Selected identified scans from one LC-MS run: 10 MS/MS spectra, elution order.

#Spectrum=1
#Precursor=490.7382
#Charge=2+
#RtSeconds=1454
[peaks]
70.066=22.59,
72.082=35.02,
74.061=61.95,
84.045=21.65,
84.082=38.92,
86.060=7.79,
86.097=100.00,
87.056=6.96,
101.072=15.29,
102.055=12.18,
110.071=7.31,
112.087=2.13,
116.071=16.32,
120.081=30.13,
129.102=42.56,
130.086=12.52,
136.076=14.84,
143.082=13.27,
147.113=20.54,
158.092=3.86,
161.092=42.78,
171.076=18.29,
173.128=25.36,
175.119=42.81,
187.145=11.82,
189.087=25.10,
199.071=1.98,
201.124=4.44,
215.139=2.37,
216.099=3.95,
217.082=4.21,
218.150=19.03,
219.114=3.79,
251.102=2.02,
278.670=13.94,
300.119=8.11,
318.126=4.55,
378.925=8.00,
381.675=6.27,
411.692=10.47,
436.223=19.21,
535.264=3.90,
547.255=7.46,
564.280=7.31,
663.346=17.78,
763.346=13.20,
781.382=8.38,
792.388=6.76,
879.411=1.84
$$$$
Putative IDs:
1) TSEVQSMAK | very high, 99%
Peak labels:
| m/z | ion |
|---|---|
| 72.082 | immonium V |
| 74.061 | a1 |
| 84.045 | immonium E-H2O |
| 84.082 | immonium K-NH3 |
| 101.072 | immonium Q |
| 102.055 | immonium E |
| 129.102 | y1-H2O |
| 130.086 | y1-NH3 |
| 147.113 | y1 |
| 161.092 | a2 |
| 171.076 | b2-H2O |
| 189.087 | b2 |
| 201.124 | y2-NH3 |
| 218.150 | y2 |
| 300.119 | b3-H2O |
| 318.126 | b3 |
| 436.223 | y4 |
| 547.255 | y5-NH3 |
| 564.280 | y5 |
| 663.346 | y6 |
| 792.388 | y7 |
| 879.411 | y8 |

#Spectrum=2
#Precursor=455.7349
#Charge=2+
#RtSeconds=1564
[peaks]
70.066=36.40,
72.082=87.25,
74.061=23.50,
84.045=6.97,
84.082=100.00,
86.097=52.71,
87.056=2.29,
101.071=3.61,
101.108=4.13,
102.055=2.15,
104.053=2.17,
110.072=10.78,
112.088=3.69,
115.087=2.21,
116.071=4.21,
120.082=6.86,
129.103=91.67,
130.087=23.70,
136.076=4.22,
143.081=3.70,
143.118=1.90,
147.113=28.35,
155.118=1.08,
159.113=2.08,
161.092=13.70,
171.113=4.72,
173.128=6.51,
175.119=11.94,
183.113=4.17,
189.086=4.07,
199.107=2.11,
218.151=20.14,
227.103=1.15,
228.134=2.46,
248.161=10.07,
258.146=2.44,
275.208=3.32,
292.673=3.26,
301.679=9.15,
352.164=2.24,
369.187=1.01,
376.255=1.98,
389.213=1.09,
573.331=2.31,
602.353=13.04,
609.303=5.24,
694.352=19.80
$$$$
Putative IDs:
1) TSLGYNQK | high, 90%
Peak labels:
| m/z | ion |
|---|---|
| 74.061 | a1 |
| 84.045 | immonium Q-NH3 |
| 84.082 | immonium K-NH3 |
| 86.097 | immonium L/I |
| 87.056 | immonium N |
| 101.071 | immonium Q |
| 101.108 | immonium K |
| 129.103 | y1-H2O |
| 130.087 | y1-NH3 |
| 136.076 | immonium Y |
| 147.113 | y1 |
| 161.092 | a2 |
| 189.086 | b2 |
| 258.146 | y2-NH3 |
| 389.213 | y3 |
| 609.303 | y5 |

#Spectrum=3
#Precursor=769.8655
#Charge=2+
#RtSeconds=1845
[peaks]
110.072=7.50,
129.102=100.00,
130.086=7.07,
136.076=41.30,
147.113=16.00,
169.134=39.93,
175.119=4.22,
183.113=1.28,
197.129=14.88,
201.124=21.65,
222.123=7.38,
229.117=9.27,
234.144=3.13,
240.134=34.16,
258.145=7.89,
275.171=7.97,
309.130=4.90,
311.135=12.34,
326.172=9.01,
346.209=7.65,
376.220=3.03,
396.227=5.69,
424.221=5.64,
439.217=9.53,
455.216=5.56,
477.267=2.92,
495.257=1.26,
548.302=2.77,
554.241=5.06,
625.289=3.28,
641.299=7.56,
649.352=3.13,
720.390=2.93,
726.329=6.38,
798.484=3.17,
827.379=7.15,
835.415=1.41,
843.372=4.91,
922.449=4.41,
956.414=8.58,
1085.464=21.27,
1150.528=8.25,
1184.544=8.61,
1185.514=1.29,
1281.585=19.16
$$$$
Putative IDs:
1) EKPVEETTADYEK | very high, 99%
Peak labels:
| m/z | ion |
|---|---|
| 129.102 | y1-H2O |
| 130.086 | y1-NH3 |
| 136.076 | immonium Y |
| 147.113 | y1 |
| 240.134 | b2-H2O |
| 258.145 | b2 |
| 326.172 | internal PVE |
| 439.217 | y3 |
| 455.216 | internal PVEE |
| 554.241 | y4 |
| 625.289 | y5 |
| 641.299 | y11++ |
| 726.329 | y6 |
| 827.379 | y7 |
| 956.414 | y8 |
| 1085.464 | y9 |
| 1184.544 | y10 |
| 1281.585 | y11 |

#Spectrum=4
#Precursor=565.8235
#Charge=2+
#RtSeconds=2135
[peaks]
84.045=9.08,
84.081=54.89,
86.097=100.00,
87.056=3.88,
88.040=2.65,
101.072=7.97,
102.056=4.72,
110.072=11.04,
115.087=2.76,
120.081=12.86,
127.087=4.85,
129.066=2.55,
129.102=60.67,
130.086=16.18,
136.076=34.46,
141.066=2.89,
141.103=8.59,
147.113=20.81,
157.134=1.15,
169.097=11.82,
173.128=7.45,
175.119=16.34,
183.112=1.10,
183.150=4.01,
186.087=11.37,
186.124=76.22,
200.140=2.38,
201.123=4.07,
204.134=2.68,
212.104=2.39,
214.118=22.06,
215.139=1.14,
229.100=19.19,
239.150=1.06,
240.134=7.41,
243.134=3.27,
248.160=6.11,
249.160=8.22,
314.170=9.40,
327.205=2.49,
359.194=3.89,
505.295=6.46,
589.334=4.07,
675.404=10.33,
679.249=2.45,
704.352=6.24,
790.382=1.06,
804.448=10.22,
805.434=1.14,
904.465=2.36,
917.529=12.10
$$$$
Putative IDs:
1) NVLEAVKETK | very high, 99%
Peak labels:
| m/z | ion |
|---|---|
| 84.045 | immonium E-H2O |
| 84.081 | immonium K-NH3 |
| 86.097 | immonium L/I |
| 87.056 | a1 |
| 102.056 | immonium E |
| 129.102 | y1-H2O |
| 130.086 | y1-NH3 |
| 147.113 | y1 |
| 186.124 | a2 |
| 214.118 | b2 |
| 215.139 | internal LE-CO |
| 243.134 | internal LE |
| 248.160 | y2 |
| 314.170 | internal LEA |
| 327.205 | b3 |
| 359.194 | y3-H2O |
| 505.295 | y4 |
| 675.404 | y6 |
| 804.448 | y7 |
| 917.529 | y8 |

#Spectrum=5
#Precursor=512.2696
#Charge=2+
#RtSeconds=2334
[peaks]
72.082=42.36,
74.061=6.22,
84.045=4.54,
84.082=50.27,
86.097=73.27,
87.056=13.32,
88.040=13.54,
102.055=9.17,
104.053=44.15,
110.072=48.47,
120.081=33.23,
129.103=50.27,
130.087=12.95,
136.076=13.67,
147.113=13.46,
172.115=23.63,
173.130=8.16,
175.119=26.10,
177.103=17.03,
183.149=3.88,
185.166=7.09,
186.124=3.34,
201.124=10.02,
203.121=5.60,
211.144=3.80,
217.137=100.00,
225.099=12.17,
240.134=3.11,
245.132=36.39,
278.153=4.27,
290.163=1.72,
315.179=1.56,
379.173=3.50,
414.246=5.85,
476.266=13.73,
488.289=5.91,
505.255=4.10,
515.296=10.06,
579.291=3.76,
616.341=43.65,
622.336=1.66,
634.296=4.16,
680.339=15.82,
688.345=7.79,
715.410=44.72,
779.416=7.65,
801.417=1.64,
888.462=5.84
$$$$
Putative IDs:
1) MLVTTVGM[Oxidation]R | very high, 99%
Peak labels:
| m/z | ion |
|---|---|
| 72.082 | immonium V |
| 74.061 | immonium T |
| 86.097 | immonium L/I |
| 104.053 | immonium M |
| 173.130 | internal VT-CO |
| 175.119 | y1 |
| 201.124 | internal VT |
| 217.137 | a2 |
| 245.132 | b2 |
| 315.179 | y3-CH4SO |
| 379.173 | y3 |
| 414.246 | y4-CH4SO |
| 515.296 | y5-CH4SO |
| 579.291 | y5 |
| 616.341 | y6-CH4SO |
| 680.339 | y6 |
| 715.410 | y7-CH4SO |
| 779.416 | y7 |

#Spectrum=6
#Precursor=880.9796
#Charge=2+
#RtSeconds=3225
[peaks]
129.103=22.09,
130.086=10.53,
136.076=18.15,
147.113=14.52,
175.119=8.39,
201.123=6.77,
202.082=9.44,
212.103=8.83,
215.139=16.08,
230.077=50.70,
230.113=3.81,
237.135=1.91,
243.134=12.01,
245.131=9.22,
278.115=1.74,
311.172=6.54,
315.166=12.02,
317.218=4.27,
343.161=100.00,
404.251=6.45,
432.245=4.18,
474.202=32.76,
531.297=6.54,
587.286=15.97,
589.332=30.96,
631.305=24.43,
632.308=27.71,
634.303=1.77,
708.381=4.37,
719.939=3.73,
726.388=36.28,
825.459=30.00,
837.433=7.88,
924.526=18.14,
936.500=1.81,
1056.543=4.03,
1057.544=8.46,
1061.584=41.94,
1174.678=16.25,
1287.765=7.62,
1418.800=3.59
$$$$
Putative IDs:
1) NDIMLIHVVHGQGSIK | very high, 99%
Peak labels:
| m/z | ion |
|---|---|
| 129.103 | y1-H2O |
| 130.086 | y1-NH3 |
| 147.113 | y1 |
| 201.123 | internal SI |
| 202.082 | a2 |
| 230.077 | b2 |
| 237.135 | internal HV |
| 245.131 | internal IM |
| 315.166 | a3 |
| 343.161 | b3 |
| 404.251 | y4 |
| 474.202 | b4 |
| 531.297 | y10++ |
| 587.286 | b5 |
| 589.332 | y6 |
| 708.381 | y7-H2O |
| 726.388 | y7 |
| 825.459 | y8 |
| 837.433 | b7 |
| 924.526 | y9 |
| 936.500 | b8 |
| 1061.584 | y10 |
| 1174.678 | y11 |
| 1287.765 | y12 |
| 1418.800 | y13 |

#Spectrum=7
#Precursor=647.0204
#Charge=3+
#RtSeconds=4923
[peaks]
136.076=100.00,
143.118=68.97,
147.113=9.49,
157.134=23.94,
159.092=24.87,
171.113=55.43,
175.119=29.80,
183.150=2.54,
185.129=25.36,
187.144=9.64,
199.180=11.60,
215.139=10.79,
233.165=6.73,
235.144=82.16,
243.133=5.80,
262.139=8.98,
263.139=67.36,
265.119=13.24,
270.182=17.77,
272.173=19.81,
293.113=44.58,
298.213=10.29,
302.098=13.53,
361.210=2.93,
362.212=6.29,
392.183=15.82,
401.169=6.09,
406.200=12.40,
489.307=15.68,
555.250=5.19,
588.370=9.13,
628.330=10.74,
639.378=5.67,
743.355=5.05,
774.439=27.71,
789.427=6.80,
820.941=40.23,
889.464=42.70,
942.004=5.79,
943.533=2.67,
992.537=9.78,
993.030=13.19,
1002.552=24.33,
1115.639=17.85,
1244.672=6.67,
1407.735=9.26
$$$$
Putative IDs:
1) AVVYVYELIDGEVKVDK | very high, 99%
Peak labels:
| m/z | ion |
|---|---|
| 136.076 | immonium Y |
| 143.118 | a2 |
| 147.113 | y1 |
| 171.113 | b2 |
| 215.139 | internal EL-CO |
| 235.144 | internal VY-CO |
| 243.133 | internal EL |
| 262.139 | y2 |
| 263.139 | internal VY |
| 265.119 | internal YE-CO |
| 270.182 | b3 |
| 293.113 | internal YE |
| 302.098 | internal DGE |
| 361.210 | y3 |
| 392.183 | internal VYE |
| 401.169 | internal DGEV |
| 406.200 | internal YEL |
| 489.307 | y4 |
| 555.250 | internal YVYE |
| 588.370 | y5 |
| 774.439 | y7 |
| 889.464 | y8 |
| 1002.552 | y9 |
| 1115.639 | y10 |
| 1244.672 | y11 |
| 1407.735 | y12 |

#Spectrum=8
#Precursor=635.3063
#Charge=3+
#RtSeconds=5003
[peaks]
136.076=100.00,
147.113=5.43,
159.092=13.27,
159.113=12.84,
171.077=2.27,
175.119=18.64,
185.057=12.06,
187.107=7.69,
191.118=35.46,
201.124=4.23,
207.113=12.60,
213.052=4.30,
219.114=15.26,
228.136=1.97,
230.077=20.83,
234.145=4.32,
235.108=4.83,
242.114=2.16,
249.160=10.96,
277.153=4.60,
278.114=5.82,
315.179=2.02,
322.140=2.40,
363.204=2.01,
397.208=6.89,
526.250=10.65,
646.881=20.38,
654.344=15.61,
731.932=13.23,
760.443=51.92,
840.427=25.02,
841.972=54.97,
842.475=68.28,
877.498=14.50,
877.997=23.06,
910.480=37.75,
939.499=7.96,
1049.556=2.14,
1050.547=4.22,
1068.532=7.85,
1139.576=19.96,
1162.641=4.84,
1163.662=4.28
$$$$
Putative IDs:
1) DNTSAYLAEVWKEYSK | very high, 99%
Peak labels:
| m/z | ion |
|---|---|
| 136.076 | immonium Y |
| 147.113 | y1 |
| 159.092 | immonium W |
| 213.052 | b2-NH3 |
| 230.077 | b2 |
| 234.145 | y2 |
| 322.140 | internal SAY |
| 397.208 | y3 |
| 526.250 | y4 |
| 654.344 | y5 |
| 840.427 | y6 |
| 939.499 | y7 |
| 1068.532 | y8 |
| 1139.576 | y9 |

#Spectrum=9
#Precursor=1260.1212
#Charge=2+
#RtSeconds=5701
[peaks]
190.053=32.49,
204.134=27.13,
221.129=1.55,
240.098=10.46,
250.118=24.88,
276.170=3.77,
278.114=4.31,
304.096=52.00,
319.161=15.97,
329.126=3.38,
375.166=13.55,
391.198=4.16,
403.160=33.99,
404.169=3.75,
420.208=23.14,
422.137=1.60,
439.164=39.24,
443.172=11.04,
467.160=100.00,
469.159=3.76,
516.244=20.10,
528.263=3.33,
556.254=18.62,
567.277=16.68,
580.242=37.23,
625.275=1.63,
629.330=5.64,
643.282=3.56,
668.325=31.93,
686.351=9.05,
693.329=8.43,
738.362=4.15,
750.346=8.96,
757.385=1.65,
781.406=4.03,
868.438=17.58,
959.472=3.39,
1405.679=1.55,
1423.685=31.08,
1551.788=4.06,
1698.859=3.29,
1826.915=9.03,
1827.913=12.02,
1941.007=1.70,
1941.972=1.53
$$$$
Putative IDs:
1) [Acetyl]-M[Oxidation]NYLLGAFKPAC[Carbamidomethyl]NISITFTDGK | very high, 99%
Peak labels:
| m/z | ion |
|---|---|
| 190.053 | b1 |
| 204.134 | y2 |
| 240.098 | b2-CH4SO |
| 250.118 | internal NY-CO |
| 276.170 | internal FK |
| 278.114 | internal NY |
| 304.096 | b2 |
| 319.161 | y3 |
| 329.126 | internal PAC[Carbamidomethyl] |
| 391.198 | internal NYL |
| 403.160 | b3-CH4SO |
| 420.208 | y4 |
| 439.164 | a3 |
| 443.172 | internal PAC[Carbamidomethyl]N |
| 467.160 | b3 |
| 516.244 | b4-CH4SO |
| 556.254 | internal PAC[Carbamidomethyl]NI |
| 567.277 | y5 |
| 580.242 | b4 |
| 629.330 | b5-CH4SO |
| 643.282 | internal PAC[Carbamidomethyl]NIS |
| 668.325 | y6 |
| 686.351 | b6-CH4SO |
| 693.329 | b5 |
| 750.346 | b6 |
| 757.385 | b7-CH4SO |
| 781.406 | y7 |
| 868.438 | y8 |
| 1405.679 | y13-H2O |
| 1423.685 | y13 |
| 1551.788 | y14 |
| 1698.859 | y15 |
| 1826.915 | y17 |
| 1827.913 | y17 13C |

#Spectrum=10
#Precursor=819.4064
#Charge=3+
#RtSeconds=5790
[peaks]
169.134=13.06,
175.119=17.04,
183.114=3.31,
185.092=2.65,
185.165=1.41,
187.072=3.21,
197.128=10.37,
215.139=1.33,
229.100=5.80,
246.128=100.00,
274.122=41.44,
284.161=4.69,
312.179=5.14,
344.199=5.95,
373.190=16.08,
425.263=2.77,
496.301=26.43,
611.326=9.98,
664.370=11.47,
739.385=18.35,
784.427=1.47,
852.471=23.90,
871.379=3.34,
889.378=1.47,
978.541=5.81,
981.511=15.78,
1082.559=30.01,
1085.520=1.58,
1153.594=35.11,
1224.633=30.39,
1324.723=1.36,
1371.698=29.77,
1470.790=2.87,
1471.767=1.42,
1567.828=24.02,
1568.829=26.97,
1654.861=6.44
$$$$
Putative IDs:
1) C[Carbamidomethyl]LVGEGWSPVFAATEIQDALHR | very high, 99%
Peak labels:
| m/z | ion |
|---|---|
| 169.134 | internal PV-CO |
| 175.119 | y1 |
| 185.092 | internal SP |
| 187.072 | internal GE |
| 197.128 | internal PV |
| 246.128 | a2 |
| 274.122 | b2 |
| 284.161 | internal SPV |
| 312.179 | y2 |
| 344.199 | internal PVF |
| 373.190 | b3 |
| 425.263 | y3 |
| 496.301 | y4 |
| 611.326 | y5 |
| 739.385 | y6 |
| 784.427 | y14++ |
| 852.471 | y7 |
| 871.379 | b8-H2O |
| 889.378 | b8 |
| 981.511 | y8 |
| 1082.559 | y9 |
| 1085.520 | b10 |
| 1153.594 | y10 |
| 1224.633 | y11 |
| 1371.698 | y12 |
| 1470.790 | y13 |
| 1567.828 | y14 |
| 1568.829 | y14 13C |
| 1654.861 | y15 |

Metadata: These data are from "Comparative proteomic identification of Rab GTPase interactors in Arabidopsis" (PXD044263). The sample was obtained from Arabidopsis thaliana. Conditions of this sample: strain: Col-0; material: roots; treatment: naphthyl acetic acid; dose: 5 µM; time: 3 days after treatment (17 days growth); medium: 0.3x Murashige and Skoog, 1% sucrose, liquid; extract: anti-GFP co-immunoprecipitation of crosslinked microsomes. Digestion of the proteins employed trypsin. Mass spectrometer: Q Exactive.